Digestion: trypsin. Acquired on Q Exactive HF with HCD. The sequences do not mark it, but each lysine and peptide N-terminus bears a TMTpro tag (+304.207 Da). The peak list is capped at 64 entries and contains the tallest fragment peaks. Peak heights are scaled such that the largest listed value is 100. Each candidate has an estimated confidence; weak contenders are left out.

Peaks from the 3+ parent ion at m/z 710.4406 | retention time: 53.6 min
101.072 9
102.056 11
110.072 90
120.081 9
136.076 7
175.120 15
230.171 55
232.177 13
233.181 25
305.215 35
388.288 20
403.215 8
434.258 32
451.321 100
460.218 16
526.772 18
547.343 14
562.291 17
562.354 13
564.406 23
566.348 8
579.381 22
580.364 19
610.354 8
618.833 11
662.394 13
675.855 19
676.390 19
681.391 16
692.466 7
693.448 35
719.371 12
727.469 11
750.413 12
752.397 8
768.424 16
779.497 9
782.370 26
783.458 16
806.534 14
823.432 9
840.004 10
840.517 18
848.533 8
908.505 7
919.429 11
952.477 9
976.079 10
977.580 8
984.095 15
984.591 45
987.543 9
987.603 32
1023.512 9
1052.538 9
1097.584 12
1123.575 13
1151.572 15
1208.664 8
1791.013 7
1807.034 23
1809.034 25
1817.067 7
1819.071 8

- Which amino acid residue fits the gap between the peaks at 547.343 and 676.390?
  The match is glutamate (E): gap 129.047, residue mass 129.043.

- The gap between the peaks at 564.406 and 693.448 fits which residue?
  Between the peaks lies a gap of 129.042, matching glutamate (E), for which the residue mass is 129.043.

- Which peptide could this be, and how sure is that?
  ELEGTGKLEIK (99%)

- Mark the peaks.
  102.06	Imm-E
305.22	cleaved tag
434.26	b(1)
451.32	y(1)
547.34	b(2)
564.41	y(2)
662.39	b(7)++
676.39	b(3)
693.45	y(3)
727.47	y(8)++
783.46	b(9)++
806.53	y(4)
840.00	b(10)++
848.53	y(10)++